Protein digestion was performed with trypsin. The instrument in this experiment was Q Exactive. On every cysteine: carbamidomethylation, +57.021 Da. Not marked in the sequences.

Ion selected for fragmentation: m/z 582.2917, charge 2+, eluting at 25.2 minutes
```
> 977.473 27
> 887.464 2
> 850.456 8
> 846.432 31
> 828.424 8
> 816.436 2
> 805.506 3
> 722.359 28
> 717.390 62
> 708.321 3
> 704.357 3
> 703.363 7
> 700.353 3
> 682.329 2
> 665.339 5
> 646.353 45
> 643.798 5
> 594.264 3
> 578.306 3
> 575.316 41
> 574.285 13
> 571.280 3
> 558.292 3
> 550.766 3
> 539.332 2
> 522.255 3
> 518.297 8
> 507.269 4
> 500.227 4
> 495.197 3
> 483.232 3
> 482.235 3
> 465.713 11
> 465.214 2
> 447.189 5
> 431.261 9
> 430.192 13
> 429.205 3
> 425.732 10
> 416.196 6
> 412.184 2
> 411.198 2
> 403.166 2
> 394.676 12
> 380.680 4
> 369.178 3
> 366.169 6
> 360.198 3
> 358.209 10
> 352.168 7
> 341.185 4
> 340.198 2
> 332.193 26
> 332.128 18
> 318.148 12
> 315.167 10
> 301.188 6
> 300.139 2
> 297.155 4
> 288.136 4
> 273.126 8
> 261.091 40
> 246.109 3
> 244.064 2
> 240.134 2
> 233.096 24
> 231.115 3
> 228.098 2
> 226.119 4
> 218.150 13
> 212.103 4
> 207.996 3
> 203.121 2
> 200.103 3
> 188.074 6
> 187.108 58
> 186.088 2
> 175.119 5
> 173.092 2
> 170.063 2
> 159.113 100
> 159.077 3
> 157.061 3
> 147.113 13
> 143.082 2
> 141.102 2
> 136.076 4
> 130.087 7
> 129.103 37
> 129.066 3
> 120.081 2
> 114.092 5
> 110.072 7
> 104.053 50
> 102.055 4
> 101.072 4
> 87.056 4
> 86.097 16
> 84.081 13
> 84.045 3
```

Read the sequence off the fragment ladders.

The precursor at m/z 582.2917, charge 2+, has a neutral mass of 1162.569 Da.

y fragments, read from the C-terminus, starting with one water and one proton (19.018):
y1 147.113: +128.095 = K
y2 218.150: +71.037 = A
y3 332.193: +114.043 = N
y4 431.261: +99.068 = V
y5 518.297: +87.036 = S
y6 575.316: +57.019 = G
y7 646.353: +71.037 = A
y8 717.390: +71.037 = A
y9 846.432: +129.042 = E
y10 977.473: +131.041 = M
Between the last y ion and the whole peptide (MH+): 186.10 = possibly S + V

We read the b series from the N-terminus, starting from a proton (1.007):
b2 187.108: +186.101 = possibly S + V
b3 318.148: +131.040 = M
b4 447.189: +129.041 = E

Result: <gap 186.101>MEAAGSVNAK, incomplete where a mass is shown.

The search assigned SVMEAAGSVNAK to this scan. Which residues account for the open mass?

186.101 Da is SV, whose residues add up to 186.100.
Peptide mass: 1162.565 Da (calculated).

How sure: 99%
What each peak is:
147.113 → y1
218.150 → y2
332.193 → y3
431.261 → y4
518.297 → y5
575.316 → y6
646.353 → y7
717.390 → y8
846.432 → y9
977.473 → y10
187.108 → b2
318.148 → b3
447.189 → b4
129.103 → y1-H2O
130.087 → y1-NH3
315.167 → y3-NH3
558.292 → y6-NH3
828.424 → y9-H2O
300.139 → b3-H2O
159.113 → a2
101.072 → int(AG-CO)
129.066 → int(AG)
143.082 → int(AA)
186.088 → int(NA)
200.103 → int(AAG)
203.121 → int(VM-CO)
231.115 → int(VM)
233.096 → int(ME-CO)
261.091 → int(ME)
332.128 → int(MEA)
403.166 → int(MEAA)
84.045 → immonium E-H2O
84.081 → immonium K-NH3
87.056 → immonium N
102.055 → immonium E
104.053 → immonium M